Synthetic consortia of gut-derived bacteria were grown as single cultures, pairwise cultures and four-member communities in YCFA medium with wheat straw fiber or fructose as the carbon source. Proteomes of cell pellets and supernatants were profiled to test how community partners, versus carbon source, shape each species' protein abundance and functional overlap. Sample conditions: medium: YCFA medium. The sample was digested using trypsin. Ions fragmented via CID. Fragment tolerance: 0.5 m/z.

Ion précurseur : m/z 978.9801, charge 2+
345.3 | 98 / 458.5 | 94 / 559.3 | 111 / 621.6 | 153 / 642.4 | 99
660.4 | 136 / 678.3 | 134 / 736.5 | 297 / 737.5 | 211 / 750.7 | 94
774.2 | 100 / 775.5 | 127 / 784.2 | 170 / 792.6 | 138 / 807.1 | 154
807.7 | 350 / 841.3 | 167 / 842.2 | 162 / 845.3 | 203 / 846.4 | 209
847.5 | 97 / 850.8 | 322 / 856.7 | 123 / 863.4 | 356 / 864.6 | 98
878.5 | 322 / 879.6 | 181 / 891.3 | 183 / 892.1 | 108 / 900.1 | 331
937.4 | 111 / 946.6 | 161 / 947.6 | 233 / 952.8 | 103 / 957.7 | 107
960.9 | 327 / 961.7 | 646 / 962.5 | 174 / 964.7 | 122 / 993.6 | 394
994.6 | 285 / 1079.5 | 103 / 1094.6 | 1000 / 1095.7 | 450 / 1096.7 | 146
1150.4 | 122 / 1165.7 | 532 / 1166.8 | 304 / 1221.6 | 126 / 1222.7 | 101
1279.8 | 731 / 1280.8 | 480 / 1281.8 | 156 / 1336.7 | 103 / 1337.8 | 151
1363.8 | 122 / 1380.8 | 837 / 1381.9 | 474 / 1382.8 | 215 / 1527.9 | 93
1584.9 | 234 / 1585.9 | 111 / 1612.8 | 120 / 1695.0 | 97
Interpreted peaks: 345.3 -> y3 +VVK; 458.5 -> y4 +L; 621.6 -> y5 +Y; 736.5 -> y6 +D; 807.7 -> y7 +A; 878.5 -> y8 +A; 993.6 -> y9 +D; 1094.6 -> y10 +T; 1165.7 -> y11 +A; 1279.8 -> y12 +N; 1380.8 -> y13 +T; 1527.9 -> y14 +F; 1584.9 -> y15 +G; 850.8 -> y16²⁺ +N[Deamidated]; 900.1 -> y17²⁺ +V; 678.3 -> b7; 863.4 -> b9 +NA; 1079.5 -> b11 +TD; 1221.6 -> b13 +AA; 1336.7 -> b14 +D; 1612.8 -> b16 +YL; 559.3 -> b6-H2O; 660.4 -> b7-H2O; 775.5 -> b8-NH3; 846.4 -> b9-NH3; 847.5 -> b9-NH3 iso1; 864.6 -> b9 iso1; 879.6 -> y8 iso1; 994.6 -> y9 iso1; 1095.7 -> y10 iso1; 1166.8 -> y11 iso1; 1222.7 -> b13 iso1; 1280.8 -> y12 iso1; 1381.9 -> y13 iso1; 1585.9 -> y15 iso1
Ranked matches:
1. SAVN[Deamidated]GFTNATDAADYLVVK 95%
Theoretical neutral mass: 1955.9476 Da
Matched intensity: 67%
Bond coverage: 15 of 18
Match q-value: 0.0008
Species: Butyrivibrio fibrisolvens
Order not shown by the fragments: S1-A2, V17-K19